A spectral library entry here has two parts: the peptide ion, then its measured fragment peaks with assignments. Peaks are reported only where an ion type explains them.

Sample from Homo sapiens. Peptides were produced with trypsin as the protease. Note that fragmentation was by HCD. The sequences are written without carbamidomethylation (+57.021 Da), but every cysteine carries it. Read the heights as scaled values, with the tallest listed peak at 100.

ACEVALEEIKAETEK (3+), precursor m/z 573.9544
129.102 66 (y1-18)
130.086 27 (y1-17)
133.043 36 (immonium C(cam))
147.112 60 (y1)
157.133 40 (internal-AL-28)
171.113 17 (internal-VA)
185.129 27 (internal-AL)
201.123 82 (internal-EV-28)
204.080 60 (a2)
229.118 47 (internal-EV)
232.075 100 (b2)
243.133 28 (internal-LE)
258.145 28 (y2-18)
259.093 17 (internal-EE)
262.085 39 (internal-CE-28)
276.155 24 (y2)
290.080 41 (internal-CE)
300.155 53 (internal-EVA)
361.117 26 (b3)
372.176 31 (internal-LEE)
377.203 39 (y3)
389.148 29 (internal-CEV)
443.209 17 (internal-ALEE)
460.184 29 (b4)
529.769 30 (y9-18^2)
538.773 34 (y9^2)
559.268 17 (y5-18)
577.279 61 (y5)
595.317 39 (y10^2)
630.836 82 (y11^2)
705.375 81 (y6)
735.882 31 (y13-18^2)
818.454 51 (y7)
947.505 57 (y8)
1076.544 86 (y9)
Confidence: near certain, 99%

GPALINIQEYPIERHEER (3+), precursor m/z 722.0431
127.087 27 (a2)
136.076 12 (immonium Y)
155.082 52 (b2)
169.097 10 (internal-PA)
175.119 16 (y1)
198.124 8 (a3)
200.139 8 (internal-IN-28)
226.119 65 (b3)
228.135 9 (internal-IN)
304.162 27 (y2)
311.208 37 (a4)
339.203 26 (b4)
341.220 8 (internal-LIN)
533.274 6 (y8^2)
549.307 8 (b6-17)
614.807 21 (y9^2)
679.326 13 (y10^2)
734.853 13 (y11-17^2)
743.360 27 (y11^2)
799.903 29 (y12^2)
848.415 8 (y13-17^2)
856.922 100 (y13^2)
913.465 89 (y14^2)
970.006 26 (y15^2)
1005.523 29 (y16^2)
Confidence: near certain, 99%

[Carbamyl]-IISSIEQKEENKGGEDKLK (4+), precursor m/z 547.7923
157.097 100 (b1)
173.129 83 (internal-IS-28)
175.071 19 (internal-SS)
183.113 10 (internal-IS-18)
201.123 36 (internal-IS)
215.139 11 (internal-IE-28)
240.098 12 (internal-EQ-18)
242.186 13 (a2)
243.132 15 (internal-IE)
244.128 13 (internal-DK)
258.108 12 (internal-EQ)
260.197 30 (y2)
270.144 57 (internal-ISS-18)
270.180 20 (b2)
288.156 16 (internal-ISS)
388.291 31 (y3)
417.197 13 (internal-SSIE)
494.775 13 (y9^2)
503.319 15 (y4)
582.302 20 (y15^3)
611.320 19 (y16^3)
614.811 10 (y11-18^2)
623.817 11 (y11^2)
640.328 35 (y17^3)
687.864 26 (y12^2)
689.382 19 (y6)
742.888 18 (y13-18^2)
743.379 46 (y13-17^2)
746.404 92 (y7)
751.892 19 (y13^2)
807.410 33 (y14-18^2)
807.908 36 (y14-17^2)
816.414 50 (y14^2)
872.954 28 (y15^2)
916.471 25 (y16^2)
951.482 10 (y17-17^2)
959.989 27 (y17^2)
960.491 37 (y17^2 13C)
1117.585 13 (y10)
1246.634 17 (y11)
Confidence: near certain, 99%